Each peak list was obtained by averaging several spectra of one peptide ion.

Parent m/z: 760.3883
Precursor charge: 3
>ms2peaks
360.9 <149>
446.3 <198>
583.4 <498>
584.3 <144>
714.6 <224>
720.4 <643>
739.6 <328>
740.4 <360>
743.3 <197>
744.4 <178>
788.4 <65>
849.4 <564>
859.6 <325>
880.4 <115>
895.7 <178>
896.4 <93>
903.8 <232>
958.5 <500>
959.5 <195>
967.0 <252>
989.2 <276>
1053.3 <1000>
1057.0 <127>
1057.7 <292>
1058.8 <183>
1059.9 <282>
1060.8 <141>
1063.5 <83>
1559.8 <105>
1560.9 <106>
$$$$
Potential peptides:
#1 (itraq8)-SIPEGAVVC(cam)NVEHHVGDR - high
Chemical formula: C89[13C]7H155N30[15N]O31S
Theoretical neutral mass: 2278.1431 Da
Share of listed intensity explained: 65%
Bonds covered: 10 of 17
Species: Arabidopsis thaliana
Marked peaks: y4 (446.3), y5 (583.4), y6 (720.4), y6 2+ (360.9), y7 (849.4), b5 (788.4), b6 (859.6), b7 (958.5), b8 (1057.7), b12 (1559.8), b15 2+ (967.0), b17 2+ (1053.3), y5 13C (584.3), b7 13C (959.5), b8 13C (1058.8), b12 13C (1560.9)

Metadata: Source species: Arabidopsis thaliana. Which fragmentation method? CID. Fragment tolerance: 0.5 m/z.